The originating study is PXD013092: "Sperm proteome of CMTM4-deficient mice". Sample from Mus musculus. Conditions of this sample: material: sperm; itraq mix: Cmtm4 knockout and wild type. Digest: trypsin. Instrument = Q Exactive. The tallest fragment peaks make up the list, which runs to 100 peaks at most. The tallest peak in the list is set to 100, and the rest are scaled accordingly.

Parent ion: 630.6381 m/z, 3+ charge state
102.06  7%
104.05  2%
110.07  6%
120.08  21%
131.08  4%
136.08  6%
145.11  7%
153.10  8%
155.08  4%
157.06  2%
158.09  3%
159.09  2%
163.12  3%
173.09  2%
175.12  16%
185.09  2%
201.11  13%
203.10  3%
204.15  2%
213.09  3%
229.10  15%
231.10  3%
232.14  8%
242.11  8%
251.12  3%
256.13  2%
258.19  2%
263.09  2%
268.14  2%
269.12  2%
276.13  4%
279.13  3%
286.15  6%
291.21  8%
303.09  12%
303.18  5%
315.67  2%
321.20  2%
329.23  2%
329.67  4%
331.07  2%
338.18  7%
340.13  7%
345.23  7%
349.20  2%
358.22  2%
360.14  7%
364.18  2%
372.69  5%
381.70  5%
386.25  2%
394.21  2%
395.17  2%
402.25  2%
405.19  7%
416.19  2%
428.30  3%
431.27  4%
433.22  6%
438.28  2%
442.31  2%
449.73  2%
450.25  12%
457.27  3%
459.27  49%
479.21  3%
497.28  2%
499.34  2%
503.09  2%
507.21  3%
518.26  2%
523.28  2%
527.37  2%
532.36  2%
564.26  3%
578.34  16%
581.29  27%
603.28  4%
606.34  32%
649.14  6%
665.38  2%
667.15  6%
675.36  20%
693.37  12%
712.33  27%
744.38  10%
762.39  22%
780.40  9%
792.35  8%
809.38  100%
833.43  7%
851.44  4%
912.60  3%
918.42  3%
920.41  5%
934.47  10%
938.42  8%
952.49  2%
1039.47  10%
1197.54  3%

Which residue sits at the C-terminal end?
R, arginine.

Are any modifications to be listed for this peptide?
Yes, record an iTRAQ 4-plex tag on the N-terminus.

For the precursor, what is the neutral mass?
1888.892 Da [(m/z − 1.00728) × 3].

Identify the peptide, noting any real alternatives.
1. [iTRAQ4plex]-SLNFSSATEPMMFQR, 99%

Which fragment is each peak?
809.38 is y6+; 459.27 is b3+; 606.34 is b4+; 581.29 is y4+; 712.33 is y5+; 762.39 is b6-H2O+; 120.08 is Imm-F; 675.36 is b5-H2O+; 175.12 is y1+; 578.34 is a4+; 229.10 is PM internal; 201.11 is PM-CO internal; 693.37 is b5+; 450.25 is y3+; 934.47 is b8-H2O+; 1039.47 is y8+; 780.40 is b6+; 938.42 is y7+; 232.14 is b1+; 792.35 is y6-NH3+; 345.23 is b2+; 360.14 is PMM internal; 833.43 is b7-H2O+; 405.19 is y6++; 102.06 is Imm-E; 145.11 is tag ion; 286.15 is y2-NH3+; 433.22 is y3-NH3+; 920.41 is y7-H2O+; 303.18 is y2+; 155.08 is AT-H2O internal; 851.44 is b7+; 276.13 is FQ internal; 431.27 is a3+; 203.10 is TE-CO internal; 213.09 is TE-H2O internal; 231.10 is TE internal; 158.09 is y1-NH3+; 564.26 is y4-NH3+; 507.21 is PMMF internal; 1197.54 is y10+; 173.09 is AT internal; 665.38 is a5+; 104.05 is Imm-M; 952.49 is b8+; 263.09 is MM internal; 204.15 is a1+

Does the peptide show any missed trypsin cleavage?
No, none.

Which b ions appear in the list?
b1, b2, b3, b4, b5, b6, b7 and b8.